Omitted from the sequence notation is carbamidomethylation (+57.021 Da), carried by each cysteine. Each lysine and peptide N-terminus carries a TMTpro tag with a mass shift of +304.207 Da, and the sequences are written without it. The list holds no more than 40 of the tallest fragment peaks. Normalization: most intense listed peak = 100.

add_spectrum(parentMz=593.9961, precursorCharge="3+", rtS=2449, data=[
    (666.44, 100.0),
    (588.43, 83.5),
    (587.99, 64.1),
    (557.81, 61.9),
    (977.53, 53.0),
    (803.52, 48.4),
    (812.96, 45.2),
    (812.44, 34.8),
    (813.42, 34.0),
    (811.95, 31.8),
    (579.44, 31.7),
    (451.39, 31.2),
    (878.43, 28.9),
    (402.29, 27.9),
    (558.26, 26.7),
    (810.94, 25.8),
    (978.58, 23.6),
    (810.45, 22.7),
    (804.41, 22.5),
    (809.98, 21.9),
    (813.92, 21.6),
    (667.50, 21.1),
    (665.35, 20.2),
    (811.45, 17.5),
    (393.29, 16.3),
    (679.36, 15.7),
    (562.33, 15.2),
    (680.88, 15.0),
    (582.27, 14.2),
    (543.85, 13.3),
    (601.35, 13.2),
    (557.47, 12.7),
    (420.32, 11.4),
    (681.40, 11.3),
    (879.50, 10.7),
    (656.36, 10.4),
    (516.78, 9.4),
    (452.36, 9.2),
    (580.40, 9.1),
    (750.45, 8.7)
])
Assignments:
m/z 402.29: y4^2
m/z 420.32: b1
m/z 451.39: y1
m/z 452.36: y1+i
m/z 557.81: b7^2
m/z 579.44: y2
m/z 580.40: y2+i
m/z 587.99: precursor-H2O^3
m/z 601.35: b8^2
m/z 656.36: b9-H2O^2
m/z 665.35: b9^2
m/z 666.44: y3
m/z 667.50: y3+i
m/z 679.36: b3
m/z 680.88: y9^2
m/z 750.45: b4
m/z 803.52: y4
m/z 804.41: y4+i
m/z 878.43: b5
m/z 879.50: b5+i
m/z 977.53: b6
m/z 978.58: b6+i
Best hit: DVCAQVHSQK
Reliability: 99%
Chemical formula: C63[13C]14H128N18[15N]4O23S | Precursor error: +3.9 ppm | Termini: one end was not made by the enzyme | Order not fixed by the main ion series: V2-C3

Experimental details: The material is from Macaca mulatta. For digestion, trypsin was used. The instrument used was Orbitrap Fusion. Fragment m/z values are accurate only to about 0.5.